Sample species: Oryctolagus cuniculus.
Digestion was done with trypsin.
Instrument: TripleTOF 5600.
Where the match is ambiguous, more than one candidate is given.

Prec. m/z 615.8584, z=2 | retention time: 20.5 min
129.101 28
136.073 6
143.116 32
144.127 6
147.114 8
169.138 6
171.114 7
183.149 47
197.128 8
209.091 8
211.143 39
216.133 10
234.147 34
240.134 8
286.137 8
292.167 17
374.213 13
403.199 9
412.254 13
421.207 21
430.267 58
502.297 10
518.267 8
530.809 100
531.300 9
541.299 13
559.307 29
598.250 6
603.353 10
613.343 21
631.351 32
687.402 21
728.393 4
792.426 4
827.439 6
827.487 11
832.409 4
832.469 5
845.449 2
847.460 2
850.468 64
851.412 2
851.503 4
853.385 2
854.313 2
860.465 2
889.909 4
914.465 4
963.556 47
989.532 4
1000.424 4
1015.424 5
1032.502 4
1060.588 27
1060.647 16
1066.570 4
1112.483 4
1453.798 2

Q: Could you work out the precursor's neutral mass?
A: 1229.702 Da, which is the difference m/z − 1.00728 multiplied by 2.

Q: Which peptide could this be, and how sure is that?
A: AVPLYKEPVSK (99%)

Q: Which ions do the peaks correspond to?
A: Y immonium at 136.073 | a2 at 143.116 | y1 at 147.114 | b2 at 171.114 | int PL-CO at 183.149 | int VP at 197.128 | int PL at 211.143 | y2-H2O at 216.133 | y2 at 234.147 | int YK at 292.167 | int YKE-H2O at 403.199 | y4-H2O at 412.254 | int YKE at 421.207 | y4 at 430.267 | y9^2 at 530.809 | y5-H2O at 541.299 | y5 at 559.307 | int PLYKE at 631.351 | y6 at 687.402 | y7-H2O at 832.469 | y7 at 850.468 | y8 at 963.556 | y9 at 1060.588

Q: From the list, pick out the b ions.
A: b2.

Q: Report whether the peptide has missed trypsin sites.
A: 1, located after K6.

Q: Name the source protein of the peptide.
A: Beta-mannosidase (MANBA, G1SZJ7), residues 729 to 739.